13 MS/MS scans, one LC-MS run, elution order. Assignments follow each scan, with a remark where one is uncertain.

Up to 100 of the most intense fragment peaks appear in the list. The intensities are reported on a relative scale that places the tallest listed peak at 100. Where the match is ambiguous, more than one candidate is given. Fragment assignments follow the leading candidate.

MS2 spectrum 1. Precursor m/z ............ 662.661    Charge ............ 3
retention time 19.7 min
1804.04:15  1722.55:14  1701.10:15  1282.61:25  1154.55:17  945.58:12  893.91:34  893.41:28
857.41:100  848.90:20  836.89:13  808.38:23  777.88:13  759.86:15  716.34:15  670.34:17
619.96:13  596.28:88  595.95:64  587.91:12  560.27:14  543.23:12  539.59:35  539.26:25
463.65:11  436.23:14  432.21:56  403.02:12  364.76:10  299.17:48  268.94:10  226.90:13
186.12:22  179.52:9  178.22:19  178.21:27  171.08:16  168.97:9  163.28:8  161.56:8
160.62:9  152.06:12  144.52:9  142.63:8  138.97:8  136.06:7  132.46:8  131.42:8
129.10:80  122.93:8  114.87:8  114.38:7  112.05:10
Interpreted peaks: none
Interpretation: no confident match

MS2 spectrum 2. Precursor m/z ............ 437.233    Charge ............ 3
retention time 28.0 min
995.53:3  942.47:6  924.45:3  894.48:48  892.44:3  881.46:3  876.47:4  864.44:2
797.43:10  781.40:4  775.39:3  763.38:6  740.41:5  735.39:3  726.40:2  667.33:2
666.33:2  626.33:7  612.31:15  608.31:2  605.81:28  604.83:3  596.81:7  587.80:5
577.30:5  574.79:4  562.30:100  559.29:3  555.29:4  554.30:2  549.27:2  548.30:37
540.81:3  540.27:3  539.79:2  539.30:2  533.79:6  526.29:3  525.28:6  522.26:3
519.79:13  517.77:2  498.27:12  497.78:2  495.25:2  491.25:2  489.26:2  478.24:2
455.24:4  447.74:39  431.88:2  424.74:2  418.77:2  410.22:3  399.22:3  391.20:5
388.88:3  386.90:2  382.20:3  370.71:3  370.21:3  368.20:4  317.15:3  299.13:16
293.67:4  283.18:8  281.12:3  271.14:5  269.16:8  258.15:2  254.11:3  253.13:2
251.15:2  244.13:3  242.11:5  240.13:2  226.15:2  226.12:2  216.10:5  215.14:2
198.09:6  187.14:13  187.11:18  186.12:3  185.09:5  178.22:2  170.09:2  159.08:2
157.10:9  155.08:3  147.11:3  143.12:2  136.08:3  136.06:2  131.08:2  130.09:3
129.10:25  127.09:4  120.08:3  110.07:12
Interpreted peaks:
269.16 y2
370.21 y3
498.27 y4
555.29 y5
612.31 y6
740.41 y7
370.71 y7 2+
797.43 y8
399.22 y8 2+
894.48 y9
447.74 y9 2+
995.53 y10
577.30 y12 2+
605.81 y13 2+
157.10 b2
251.15 y2-H2O
876.47 y9-H2O
489.26 y10-H2O 2+
539.79 y11-H2O 2+
596.81 y13-H2O 2+
495.25 b6-H2O
129.10 a2
186.12 a3
198.09 internal GGT-H2O
216.10 internal GGT
283.18 internal PGK
317.15 internal GGTT
525.28 internal PGKGGQ
110.07 H immonium
Interpretation: VGGTTPGKGGQTHL 99%
Bonds covered: 11 of 13

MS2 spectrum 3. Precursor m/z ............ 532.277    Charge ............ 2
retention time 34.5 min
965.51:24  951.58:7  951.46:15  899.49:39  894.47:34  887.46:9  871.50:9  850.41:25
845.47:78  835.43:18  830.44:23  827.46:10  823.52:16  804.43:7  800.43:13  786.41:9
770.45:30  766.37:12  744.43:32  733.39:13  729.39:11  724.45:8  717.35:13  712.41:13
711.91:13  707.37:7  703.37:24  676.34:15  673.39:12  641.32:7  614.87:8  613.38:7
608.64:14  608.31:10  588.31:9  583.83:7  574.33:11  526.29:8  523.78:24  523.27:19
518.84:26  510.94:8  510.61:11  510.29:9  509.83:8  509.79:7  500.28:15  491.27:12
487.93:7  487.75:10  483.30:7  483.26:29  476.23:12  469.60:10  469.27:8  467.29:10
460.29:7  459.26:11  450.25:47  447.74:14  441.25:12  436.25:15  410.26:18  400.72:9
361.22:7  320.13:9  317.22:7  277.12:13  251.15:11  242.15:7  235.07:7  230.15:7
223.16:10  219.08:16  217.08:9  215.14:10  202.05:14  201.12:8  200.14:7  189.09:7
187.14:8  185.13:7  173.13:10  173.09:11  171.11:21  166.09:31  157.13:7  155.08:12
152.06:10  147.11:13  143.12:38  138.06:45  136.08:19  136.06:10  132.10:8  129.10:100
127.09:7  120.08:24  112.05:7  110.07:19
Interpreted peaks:
147.11 y1
317.22 y3
673.39 y6
744.43 y7
845.47 y8
219.08 b2
320.13 b3
129.10 y1-H2O
827.46 y8-H2O
487.75 y9-H2O 2+
155.08 b2-CH4SO
500.28 parent-CH4SO 2+
523.27 parent-H2O 2+
Interpretation: AM(+15.99)TAENLAVK 90%
Bonds covered: 5 of 9
Probable second peptide in the scan: VAKRVSEEF/2 at m/z 532.79, with y1 166.09, b2 171.11, y6 766.37, b7 770.45, y7 894.47, b8 899.49, y8 965.51

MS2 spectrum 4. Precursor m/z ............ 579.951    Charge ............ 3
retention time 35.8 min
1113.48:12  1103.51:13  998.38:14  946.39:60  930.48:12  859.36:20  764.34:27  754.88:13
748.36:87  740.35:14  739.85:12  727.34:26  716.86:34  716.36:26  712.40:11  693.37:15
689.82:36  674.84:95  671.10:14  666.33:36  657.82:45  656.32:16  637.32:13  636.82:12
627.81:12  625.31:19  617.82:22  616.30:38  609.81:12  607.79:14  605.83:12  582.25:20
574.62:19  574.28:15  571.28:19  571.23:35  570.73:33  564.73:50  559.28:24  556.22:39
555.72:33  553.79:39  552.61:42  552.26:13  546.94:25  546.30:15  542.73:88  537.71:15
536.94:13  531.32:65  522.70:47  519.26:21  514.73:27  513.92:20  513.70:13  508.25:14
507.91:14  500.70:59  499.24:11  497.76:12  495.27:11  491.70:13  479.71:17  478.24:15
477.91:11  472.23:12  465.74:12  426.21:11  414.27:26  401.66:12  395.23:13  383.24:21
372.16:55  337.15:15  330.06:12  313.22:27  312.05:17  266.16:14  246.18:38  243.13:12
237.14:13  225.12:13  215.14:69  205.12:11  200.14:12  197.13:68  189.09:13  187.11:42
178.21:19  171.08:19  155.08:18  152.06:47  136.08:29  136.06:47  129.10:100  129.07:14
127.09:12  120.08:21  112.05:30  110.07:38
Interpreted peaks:
246.18 y2
383.24 y3
546.30 y4
693.37 y5
553.79 y8 2+
617.82 y9 2+
674.84 y10 2+
748.36 y11 2+
499.24 y11 3+
536.94 y12 3+
243.13 b2
666.33 y10-NH3 2+
716.36 y11-CH4SO 2+
739.85 y11-NH3 2+
225.12 b2-H2O
372.16 b3-H2O
514.73 b8-NH3 2+
215.14 a2
110.07 H immonium
120.08 F immonium
136.08 Y immonium
716.86 y11-CH4SO 2+ iso1
740.35 y11-NH3 2+ iso1
Interpretation: EIM(+15.99)NQREQFYHKV 99%
Bonds covered: 9 of 12

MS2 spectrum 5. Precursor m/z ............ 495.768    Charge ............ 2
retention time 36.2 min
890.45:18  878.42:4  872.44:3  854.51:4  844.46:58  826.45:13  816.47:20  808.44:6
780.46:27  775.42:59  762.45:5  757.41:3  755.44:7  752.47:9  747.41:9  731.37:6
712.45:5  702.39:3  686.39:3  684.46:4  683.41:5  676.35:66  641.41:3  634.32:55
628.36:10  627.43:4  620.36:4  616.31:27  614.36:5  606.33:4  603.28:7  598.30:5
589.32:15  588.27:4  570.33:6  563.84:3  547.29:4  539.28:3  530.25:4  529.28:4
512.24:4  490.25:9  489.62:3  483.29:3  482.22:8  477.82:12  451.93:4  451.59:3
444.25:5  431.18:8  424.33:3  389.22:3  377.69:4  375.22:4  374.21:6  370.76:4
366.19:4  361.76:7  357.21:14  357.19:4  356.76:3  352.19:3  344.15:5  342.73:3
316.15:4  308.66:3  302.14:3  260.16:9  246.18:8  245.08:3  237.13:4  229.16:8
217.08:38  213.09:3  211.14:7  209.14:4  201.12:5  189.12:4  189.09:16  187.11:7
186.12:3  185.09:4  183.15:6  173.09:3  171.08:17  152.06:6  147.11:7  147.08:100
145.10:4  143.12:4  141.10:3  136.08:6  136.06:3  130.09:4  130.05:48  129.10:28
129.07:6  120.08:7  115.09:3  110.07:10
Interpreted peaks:
147.08 y1
260.16 y2
357.21 y3
444.25 y4
389.22 b3
547.29 b5
634.32 b6
731.37 b7
366.19 b7 2+
844.46 b8
129.07 y1-H2O
130.05 y1-NH3
483.29 b5-CH4SO
529.28 b5-H2O
570.33 b6-CH4SO
616.31 b6-H2O
308.66 b6-H2O 2+
357.19 b7-H2O 2+
780.46 b8-CH4SO
826.45 b8-H2O
606.33 a6
816.47 a8
Interpretation: KIM(+15.99)GTSPLQ 90%
Bonds covered: 5 of 8
Probable second peptide in the scan: TDVSVDEVK/2 at m/z 496.25, with y1 147.11, b2 217.08, y2 246.18, b3 316.15, y3 375.22, y4 490.25, y5 589.32, y6 676.35, y7 775.42, y8 890.45

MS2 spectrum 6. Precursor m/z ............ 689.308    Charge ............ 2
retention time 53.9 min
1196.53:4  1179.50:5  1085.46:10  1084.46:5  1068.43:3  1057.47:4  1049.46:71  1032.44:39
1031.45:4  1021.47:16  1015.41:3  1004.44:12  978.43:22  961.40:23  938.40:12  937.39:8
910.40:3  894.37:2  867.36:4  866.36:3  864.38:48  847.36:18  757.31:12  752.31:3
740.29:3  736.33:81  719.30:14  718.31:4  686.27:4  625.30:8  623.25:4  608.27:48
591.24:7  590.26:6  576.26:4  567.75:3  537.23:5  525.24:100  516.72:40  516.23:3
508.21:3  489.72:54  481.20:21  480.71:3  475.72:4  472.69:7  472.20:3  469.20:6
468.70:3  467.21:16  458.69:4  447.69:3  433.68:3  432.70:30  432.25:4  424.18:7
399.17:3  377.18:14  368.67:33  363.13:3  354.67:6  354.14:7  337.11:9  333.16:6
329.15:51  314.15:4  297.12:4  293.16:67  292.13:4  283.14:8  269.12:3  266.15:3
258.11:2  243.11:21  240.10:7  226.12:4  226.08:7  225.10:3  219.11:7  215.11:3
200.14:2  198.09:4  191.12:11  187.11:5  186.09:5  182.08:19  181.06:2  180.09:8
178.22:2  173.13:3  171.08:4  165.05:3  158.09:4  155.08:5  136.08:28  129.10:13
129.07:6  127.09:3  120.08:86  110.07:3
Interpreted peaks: none
Interpretation: unassigned

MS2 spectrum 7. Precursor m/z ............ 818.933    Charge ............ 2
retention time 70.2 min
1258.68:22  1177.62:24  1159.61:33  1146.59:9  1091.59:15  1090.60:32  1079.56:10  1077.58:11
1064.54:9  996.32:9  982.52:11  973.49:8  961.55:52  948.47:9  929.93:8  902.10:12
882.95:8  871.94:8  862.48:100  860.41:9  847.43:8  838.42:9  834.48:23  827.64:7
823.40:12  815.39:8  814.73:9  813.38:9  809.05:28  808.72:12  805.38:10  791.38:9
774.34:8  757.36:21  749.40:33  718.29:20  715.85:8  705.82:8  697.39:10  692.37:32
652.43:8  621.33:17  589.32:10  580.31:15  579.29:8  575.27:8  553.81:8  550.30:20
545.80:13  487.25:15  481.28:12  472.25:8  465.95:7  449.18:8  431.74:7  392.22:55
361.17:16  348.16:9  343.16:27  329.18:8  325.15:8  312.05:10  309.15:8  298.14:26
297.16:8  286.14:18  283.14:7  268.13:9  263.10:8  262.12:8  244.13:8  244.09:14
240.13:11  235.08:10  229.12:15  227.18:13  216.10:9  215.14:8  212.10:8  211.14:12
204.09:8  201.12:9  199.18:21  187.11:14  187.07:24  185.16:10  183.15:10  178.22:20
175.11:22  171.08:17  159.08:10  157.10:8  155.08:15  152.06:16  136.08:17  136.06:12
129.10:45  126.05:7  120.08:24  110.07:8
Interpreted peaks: none
Interpretation: no peptide assigned

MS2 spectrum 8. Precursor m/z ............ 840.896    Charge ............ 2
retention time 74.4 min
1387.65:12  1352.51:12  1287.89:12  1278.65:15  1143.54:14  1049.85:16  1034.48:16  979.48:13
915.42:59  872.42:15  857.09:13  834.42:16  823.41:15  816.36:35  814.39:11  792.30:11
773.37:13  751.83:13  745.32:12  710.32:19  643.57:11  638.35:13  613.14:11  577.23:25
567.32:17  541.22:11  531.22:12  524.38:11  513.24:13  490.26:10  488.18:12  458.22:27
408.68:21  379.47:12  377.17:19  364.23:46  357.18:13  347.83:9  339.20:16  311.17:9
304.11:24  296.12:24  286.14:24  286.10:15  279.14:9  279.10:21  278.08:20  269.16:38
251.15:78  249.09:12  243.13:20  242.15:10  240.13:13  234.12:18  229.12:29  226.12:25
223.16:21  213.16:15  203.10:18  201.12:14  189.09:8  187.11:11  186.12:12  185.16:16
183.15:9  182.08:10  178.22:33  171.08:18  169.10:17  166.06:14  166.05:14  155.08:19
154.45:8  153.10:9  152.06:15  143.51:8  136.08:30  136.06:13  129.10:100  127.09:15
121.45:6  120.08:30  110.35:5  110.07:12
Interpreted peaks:
182.08 y1
296.12 y2
249.09 b2
577.23 b5
745.32 b7
816.36 b8
915.42 b9
1143.54 b11
279.10 y2-NH3
488.18 b4-H2O
136.08 Y immonium
Interpretation: M(+15.99)TEQAPAAVVELENY 98%
Bonds covered: 8 of 14

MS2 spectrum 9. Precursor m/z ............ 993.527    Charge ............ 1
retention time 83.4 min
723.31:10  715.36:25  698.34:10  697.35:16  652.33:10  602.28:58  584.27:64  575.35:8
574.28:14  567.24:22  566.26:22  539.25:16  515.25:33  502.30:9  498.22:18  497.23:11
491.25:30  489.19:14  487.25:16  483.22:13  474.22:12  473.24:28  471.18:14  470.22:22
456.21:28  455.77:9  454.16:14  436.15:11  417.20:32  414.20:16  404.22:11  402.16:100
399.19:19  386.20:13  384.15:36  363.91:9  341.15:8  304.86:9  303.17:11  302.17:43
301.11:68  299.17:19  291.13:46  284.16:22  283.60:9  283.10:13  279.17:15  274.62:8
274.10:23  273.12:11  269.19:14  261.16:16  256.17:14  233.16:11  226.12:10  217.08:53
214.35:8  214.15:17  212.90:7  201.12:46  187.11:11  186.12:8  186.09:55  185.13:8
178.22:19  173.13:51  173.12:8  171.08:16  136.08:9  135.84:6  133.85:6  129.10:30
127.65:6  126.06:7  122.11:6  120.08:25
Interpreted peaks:
279.17 y2
201.12 b2
302.17 b3
417.20 b4
474.22 b5
602.28 b6
715.36 b7
261.16 y2-H2O
502.30 y4-H2O
399.19 b4-H2O
456.21 b5-H2O
584.27 b6-H2O
697.35 b7-H2O
698.34 b7-NH3
173.13 a2
574.28 a6
274.10 internal TDG
299.17 internal GQI
301.11 internal DGQ
402.16 internal TDGQ
414.20 internal DGQI
120.08 F immonium
Interpretation: SITDGQIFL 95%
Bonds covered: 6 of 8

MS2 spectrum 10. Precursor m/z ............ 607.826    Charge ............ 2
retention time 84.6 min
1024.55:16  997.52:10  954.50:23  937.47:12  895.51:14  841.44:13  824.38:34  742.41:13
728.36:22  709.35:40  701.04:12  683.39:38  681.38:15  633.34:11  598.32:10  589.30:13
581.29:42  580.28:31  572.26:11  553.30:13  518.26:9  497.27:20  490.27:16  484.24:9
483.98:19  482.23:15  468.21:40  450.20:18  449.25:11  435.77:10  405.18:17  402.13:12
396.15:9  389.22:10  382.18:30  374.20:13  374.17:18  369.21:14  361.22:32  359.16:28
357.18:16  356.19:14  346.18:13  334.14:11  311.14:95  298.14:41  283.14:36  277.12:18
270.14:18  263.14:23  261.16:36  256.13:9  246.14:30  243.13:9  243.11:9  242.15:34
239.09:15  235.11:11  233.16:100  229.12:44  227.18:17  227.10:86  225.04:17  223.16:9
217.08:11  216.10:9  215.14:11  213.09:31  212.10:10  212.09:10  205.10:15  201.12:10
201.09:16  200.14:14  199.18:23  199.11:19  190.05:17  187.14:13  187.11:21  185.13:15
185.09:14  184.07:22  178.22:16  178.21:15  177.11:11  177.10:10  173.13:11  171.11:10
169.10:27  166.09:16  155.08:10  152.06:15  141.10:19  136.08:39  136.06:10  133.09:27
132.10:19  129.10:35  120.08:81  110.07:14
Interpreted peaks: none
Interpretation: no reliable match

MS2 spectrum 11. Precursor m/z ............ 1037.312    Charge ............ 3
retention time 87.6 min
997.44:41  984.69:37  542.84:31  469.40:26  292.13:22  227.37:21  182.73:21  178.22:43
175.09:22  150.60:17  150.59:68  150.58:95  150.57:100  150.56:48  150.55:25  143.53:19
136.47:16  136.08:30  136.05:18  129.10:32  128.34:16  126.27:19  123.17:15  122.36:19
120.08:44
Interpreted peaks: none
Interpretation: not identified

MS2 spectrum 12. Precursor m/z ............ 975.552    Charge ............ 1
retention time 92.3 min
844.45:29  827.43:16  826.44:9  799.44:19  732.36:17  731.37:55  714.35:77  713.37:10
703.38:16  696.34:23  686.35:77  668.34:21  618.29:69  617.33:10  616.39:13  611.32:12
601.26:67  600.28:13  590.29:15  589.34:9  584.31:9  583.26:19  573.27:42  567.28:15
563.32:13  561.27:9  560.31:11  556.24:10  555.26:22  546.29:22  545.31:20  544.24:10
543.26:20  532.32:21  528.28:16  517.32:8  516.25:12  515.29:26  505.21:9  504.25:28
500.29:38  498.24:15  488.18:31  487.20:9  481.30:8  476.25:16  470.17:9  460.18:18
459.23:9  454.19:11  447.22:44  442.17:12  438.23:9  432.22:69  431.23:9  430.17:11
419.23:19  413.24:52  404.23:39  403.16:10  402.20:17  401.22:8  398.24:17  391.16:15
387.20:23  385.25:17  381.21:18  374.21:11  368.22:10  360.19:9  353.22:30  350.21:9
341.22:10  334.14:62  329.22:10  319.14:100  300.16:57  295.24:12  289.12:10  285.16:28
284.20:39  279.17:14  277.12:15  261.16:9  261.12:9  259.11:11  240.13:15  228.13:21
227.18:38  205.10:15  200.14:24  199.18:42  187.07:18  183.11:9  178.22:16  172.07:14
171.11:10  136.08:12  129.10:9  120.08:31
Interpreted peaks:
563.32 y5
227.18 b2
284.20 b3
413.24 b4
560.31 b5
617.33 b6
731.37 b7
844.45 b8
341.22 y3-H2O
398.24 y4-H2O
546.29 y5-NH3
732.36 y7-NH3
713.37 b7-H2O
714.35 b7-NH3
826.44 b8-H2O
827.43 b8-NH3
199.18 a2
385.25 a4
532.32 a5
589.34 a6
703.38 a7
285.16 internal GNL
300.16 internal LGE
319.14 internal FGN
391.16 internal GEFG
432.22 internal FGNL
120.08 F immonium
Interpretation: ILGEFGNLI 95%
Bonds covered: 7 of 8
Probable second peptide in the scan: FEGINGLLL/1 at m/z 975.55, with b2 277.12, b3 334.14, b4 447.22, b5 561.27, b6 618.29

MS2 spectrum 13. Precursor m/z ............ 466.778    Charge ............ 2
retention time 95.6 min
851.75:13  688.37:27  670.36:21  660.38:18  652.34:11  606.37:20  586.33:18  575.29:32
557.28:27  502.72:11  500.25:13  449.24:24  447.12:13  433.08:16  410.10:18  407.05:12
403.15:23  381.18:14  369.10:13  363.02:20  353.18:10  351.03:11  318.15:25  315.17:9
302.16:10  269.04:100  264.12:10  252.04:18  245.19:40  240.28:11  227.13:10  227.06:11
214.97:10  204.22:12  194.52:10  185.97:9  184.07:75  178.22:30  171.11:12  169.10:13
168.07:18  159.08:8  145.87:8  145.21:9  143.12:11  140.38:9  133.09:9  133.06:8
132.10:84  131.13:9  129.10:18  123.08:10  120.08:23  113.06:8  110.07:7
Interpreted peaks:
132.10 y1
245.19 y2
171.11 b2
318.15 b3
575.29 b6
688.37 b7
500.25 b5-H2O
557.28 b6-H2O
670.36 b7-H2O
143.12 a2
660.38 a7
Interpretation: GLM(+15.99)SLGILL 95%
Bonds covered: 5 of 8

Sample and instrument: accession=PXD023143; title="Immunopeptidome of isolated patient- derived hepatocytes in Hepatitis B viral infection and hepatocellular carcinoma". The sample was prepared from Homo sapiens. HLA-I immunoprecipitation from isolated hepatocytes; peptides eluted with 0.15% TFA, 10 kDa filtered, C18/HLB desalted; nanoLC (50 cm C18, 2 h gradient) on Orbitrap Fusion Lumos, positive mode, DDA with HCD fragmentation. Sample details: extract: HLA-I bound peptides (immunoprecipitation). No protease was added before measurement. Mass spectrometer Orbitrap Fusion Lumos, fragmentation HCD.